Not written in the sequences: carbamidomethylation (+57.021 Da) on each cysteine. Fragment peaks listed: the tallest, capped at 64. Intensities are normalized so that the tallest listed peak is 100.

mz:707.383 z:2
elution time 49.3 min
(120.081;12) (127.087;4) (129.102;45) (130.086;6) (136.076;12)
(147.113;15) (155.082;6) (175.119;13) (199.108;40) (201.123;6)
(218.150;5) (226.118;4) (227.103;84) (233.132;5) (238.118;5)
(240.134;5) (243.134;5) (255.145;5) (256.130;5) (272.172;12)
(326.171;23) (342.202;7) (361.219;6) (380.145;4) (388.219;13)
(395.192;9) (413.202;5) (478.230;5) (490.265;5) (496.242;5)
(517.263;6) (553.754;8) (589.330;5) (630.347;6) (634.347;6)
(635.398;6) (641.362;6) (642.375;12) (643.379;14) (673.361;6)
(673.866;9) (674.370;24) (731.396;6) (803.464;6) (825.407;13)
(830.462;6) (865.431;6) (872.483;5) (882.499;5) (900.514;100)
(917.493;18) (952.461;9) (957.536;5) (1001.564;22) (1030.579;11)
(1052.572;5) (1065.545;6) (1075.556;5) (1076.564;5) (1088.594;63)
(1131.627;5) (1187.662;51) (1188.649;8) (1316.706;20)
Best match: PQ[+0.9840]VSTPTLVEVSR 99%
Elemental formula: C61H104N16O22; Share of listed intensity explained: 54%; Measured neutral mass: 1412.751 Da; Residues whose order the peaks leave open: T7-L8, V11-S12
Annotated peaks:
m/z 175.119: y1
m/z 199.108: a2
m/z 227.103: b2
m/z 326.171: b3
m/z 342.202: internal LVE
m/z 361.219: y3
m/z 395.192: b4-H2O
m/z 413.202: b4
m/z 490.265: y4
m/z 496.242: b5-H2O
m/z 589.330: y5
m/z 803.464: y7
m/z 882.499: y8-H2O
m/z 900.514: y8
m/z 1001.564: y9
m/z 1088.594: y10
m/z 1187.662: y11
m/z 1316.706: y12

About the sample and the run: The sample was obtained from Homo sapiens. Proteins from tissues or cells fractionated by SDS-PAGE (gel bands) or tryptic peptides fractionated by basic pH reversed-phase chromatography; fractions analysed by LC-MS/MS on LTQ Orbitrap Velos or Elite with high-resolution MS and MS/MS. Conditions of this sample: clinical group: histologically normal; time: fetal; material: gut; extract: basic reversed-phase peptide fractionation; method: basic reversed-phase fractionation, LTQ Orbitrap Elite; fraction: 07. The data were collected using HCD fragmentation.